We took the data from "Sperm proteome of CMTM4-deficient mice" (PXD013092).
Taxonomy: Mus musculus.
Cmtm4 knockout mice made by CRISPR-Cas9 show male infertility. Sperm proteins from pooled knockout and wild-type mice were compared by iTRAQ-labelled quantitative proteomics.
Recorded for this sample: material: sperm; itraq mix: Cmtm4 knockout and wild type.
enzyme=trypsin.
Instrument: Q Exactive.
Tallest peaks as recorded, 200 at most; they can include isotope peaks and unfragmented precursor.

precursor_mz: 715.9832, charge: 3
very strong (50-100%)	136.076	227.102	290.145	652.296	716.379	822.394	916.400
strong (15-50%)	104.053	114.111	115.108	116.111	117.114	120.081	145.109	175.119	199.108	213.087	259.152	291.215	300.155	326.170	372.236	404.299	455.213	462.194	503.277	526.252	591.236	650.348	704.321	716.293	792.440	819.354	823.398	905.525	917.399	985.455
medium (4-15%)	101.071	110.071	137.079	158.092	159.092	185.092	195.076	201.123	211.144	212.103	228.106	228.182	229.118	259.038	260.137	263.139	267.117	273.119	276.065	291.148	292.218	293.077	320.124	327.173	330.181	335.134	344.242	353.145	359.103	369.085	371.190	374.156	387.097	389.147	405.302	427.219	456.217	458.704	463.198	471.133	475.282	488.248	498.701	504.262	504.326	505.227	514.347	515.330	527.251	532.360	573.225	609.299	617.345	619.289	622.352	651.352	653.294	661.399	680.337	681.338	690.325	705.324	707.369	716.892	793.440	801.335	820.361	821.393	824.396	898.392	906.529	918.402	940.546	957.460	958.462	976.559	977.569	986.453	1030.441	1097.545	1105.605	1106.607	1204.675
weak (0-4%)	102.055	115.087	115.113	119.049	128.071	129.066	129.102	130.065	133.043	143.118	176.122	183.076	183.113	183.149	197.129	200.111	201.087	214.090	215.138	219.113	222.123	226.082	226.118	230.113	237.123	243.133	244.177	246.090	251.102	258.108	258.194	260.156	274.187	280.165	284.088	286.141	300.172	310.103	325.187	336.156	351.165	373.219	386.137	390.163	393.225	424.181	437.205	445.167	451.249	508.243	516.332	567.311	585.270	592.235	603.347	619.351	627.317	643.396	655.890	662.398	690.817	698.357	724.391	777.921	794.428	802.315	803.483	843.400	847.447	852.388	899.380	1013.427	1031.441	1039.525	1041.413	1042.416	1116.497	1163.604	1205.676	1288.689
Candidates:
* [iTRAQ4plex]-NLMFGDYMNPDLEGDDR: 0.99
Modifications: an iTRAQ 4-plex tag on the N-terminus | Calculated mass: 2144.9265 Da | Precursor mass error: +0.6 ppm | Intensity explained: 55% | Cleavages seen: 15 of 16 | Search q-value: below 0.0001 | From protein: Dynein axonemal heavy chain 12 (Dnah12, Q3V0Q1) | Location: 2175-2191 | Organism: Mus musculus | Order not shown by the fragments: G14-D15
Assignments: 822.39 -> b6 | 136.08 -> immonium Y | 290.15 -> y2 | 916.40 -> y8 | 175.12 -> y1 | 503.28 -> b3 | 117.11 -> tag reporter | 704.32 -> y6 | 116.11 -> tag reporter | 115.11 -> tag reporter | 372.24 -> b2 | 114.11 -> tag reporter | 823.40 -> b6 M+1 | 455.21 -> PDLE internal | 326.17 -> PDL internal | 462.19 -> y4 | 300.16 -> LEG internal | 819.35 -> y7 | 120.08 -> immonium F | 213.09 -> PD internal | 259.15 -> b1 | 985.46 -> b7 | 591.24 -> y5 | 917.40 -> y8 M+1 | 145.11 -> cleaved tag | 650.35 -> b4 | 104.05 -> immonium M | 957.46 -> a7 | 705.32 -> y6 M+1 | 475.28 -> a3 | 229.12 -> DL internal | 622.35 -> a4 | 185.09 -> PD-CO internal | 1030.44 -> y9 | 707.37 -> b5 | 201.12 -> DL-CO internal | 158.09 -> y1-NH3 | 824.40 -> b6 M+2 | 820.36 -> y7 M+1 | 291.15 -> y2 M+1 | 137.08 -> immonium Y M+1 | 958.46 -> a7 M+1 | 320.12 -> FGD internal | 463.20 -> y4 M+1 | 986.45 -> b7 M+1 | 898.39 -> y8-H2O | 344.24 -> a2 | 456.22 -> PDLE internal M+1 | 273.12 -> y2-NH3 | 801.34 -> y7-H2O | 458.70 -> y8^2 | 573.23 -> y5-H2O | 651.35 -> b4 M+1 | 212.10 -> NP internal | 918.40 -> y8 M+2 | 327.17 -> PDL internal M+1 | 1031.44 -> y9 M+1 | 899.38 -> y8-NH3 | 176.12 -> y1 M+1 | 102.06 -> immonium E | 246.09 -> MN internal | 802.32 -> y7-NH3 | 1116.50 -> b8 | 445.17 -> y4-NH3 | 592.24 -> y5 M+1 | 243.13 -> LE internal | 215.14 -> LE-CO internal | 260.16 -> b1 M+1 | 214.09 -> PD internal M+1 | 115.11 -> tag reporter